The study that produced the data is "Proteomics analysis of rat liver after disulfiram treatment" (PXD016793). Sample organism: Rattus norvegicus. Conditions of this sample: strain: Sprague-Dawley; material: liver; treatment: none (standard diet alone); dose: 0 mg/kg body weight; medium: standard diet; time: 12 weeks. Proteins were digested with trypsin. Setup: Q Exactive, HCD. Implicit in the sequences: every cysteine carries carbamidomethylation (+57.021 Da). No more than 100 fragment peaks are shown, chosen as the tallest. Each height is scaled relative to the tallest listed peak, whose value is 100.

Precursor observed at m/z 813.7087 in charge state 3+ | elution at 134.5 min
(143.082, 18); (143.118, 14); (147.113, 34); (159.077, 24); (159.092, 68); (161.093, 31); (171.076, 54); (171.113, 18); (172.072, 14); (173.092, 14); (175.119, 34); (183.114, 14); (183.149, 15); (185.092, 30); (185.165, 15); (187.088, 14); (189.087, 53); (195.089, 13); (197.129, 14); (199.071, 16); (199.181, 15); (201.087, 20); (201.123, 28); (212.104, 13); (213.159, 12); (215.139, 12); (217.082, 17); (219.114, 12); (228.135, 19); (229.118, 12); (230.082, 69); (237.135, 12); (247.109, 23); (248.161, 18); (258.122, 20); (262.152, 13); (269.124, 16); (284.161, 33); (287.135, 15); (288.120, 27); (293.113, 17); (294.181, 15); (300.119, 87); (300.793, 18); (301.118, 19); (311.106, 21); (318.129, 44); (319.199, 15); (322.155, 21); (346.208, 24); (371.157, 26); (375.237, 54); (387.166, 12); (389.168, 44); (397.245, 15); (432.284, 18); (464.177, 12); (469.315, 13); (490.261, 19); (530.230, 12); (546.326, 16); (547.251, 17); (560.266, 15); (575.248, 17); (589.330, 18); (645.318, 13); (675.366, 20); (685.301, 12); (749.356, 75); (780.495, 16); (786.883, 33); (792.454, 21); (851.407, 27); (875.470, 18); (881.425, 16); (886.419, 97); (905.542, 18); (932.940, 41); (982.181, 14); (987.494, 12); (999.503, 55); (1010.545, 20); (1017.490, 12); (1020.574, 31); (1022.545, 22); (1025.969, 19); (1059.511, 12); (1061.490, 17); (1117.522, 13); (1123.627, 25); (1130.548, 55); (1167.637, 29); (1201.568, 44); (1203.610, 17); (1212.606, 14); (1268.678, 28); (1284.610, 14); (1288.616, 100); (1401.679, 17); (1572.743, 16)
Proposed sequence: TSEAWYEGNLSAMLHCVDLSR, very high
Mods: only the fixed ones
Elemental formula: C104H159N29O35S2
Theoretical neutral mass: 2438.0995 Da
Precursor error: +2.0 ppm
Explained intensity: 58%
Bonds covered: 18 of 20
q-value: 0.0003
Protein's organism: Rattus norvegicus
Residues whose order the peaks leave open: T1-S2, G8-N9
Labelled peaks: 159.077 internal SA, 159.092 W immonium, 161.093 a2, 171.076 b2-H2O, 172.072 internal GN, 173.092 internal EA-CO, 175.119 y1, 183.114 internal LS-H2O, 189.087 b2, 199.071 internal SE-H2O, 201.087 internal EA, 201.123 internal LS, 217.082 internal SE, 228.135 internal NL, 229.118 internal DL, 258.122 internal AW, 262.152 y2, 288.120 internal SEA, 293.113 internal YE, 300.119 b3-H2O, 318.129 b3, 371.157 b4-H2O, 375.237 y3, 387.166 internal EAW, 389.168 b4, 464.177 internal YEGN, 490.261 y4, 547.251 a5, 575.248 b5, 589.330 y5, 749.356 y6, 786.883 y14(2+), 851.407 y15(2+), 886.419 y7, 932.940 y16(2+), 999.503 y8, 1025.969 y17(2+), 1061.490 y18(2+), 1117.522 y19-NH3(2+), 1130.548 y9, 1201.568 y10, 1288.616 y11, 1401.679 y12, 1572.743 y14